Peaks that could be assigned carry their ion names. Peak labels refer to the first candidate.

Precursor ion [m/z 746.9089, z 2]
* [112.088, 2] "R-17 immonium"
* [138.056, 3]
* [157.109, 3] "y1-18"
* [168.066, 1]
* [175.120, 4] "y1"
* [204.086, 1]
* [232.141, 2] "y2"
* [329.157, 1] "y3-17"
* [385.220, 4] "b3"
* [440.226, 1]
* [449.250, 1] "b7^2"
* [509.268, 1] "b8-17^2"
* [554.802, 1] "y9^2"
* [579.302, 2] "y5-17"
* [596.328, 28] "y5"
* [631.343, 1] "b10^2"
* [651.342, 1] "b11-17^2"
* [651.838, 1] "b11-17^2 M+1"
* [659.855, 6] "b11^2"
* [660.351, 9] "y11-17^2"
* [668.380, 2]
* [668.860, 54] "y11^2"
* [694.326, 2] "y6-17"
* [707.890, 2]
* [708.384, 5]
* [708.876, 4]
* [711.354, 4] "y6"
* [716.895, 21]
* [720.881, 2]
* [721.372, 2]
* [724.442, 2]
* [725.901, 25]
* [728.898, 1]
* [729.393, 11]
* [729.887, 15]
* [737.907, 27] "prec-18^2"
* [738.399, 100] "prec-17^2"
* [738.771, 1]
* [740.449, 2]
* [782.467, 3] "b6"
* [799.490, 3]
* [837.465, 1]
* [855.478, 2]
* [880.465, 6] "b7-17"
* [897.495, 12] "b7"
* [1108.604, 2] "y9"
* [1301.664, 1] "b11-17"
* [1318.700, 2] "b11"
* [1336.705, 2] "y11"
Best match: RVEQIRDHINGR - 0.99
PTMs: none
Calculated monoisotopic mass: 1491.8019 Da
Precursor mass error: +0.9 ppm
Explained intensity: 73%
From protein: Laminin subunit beta-3 (LAMB3, Q13751)
Taxon: Homo sapiens
Observed mass: 1491.803 Da

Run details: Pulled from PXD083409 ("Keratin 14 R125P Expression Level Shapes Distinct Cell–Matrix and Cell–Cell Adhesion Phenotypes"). The material is from Homo sapiens. The protease used was trypsin. The instrument used was Q Exactive HF.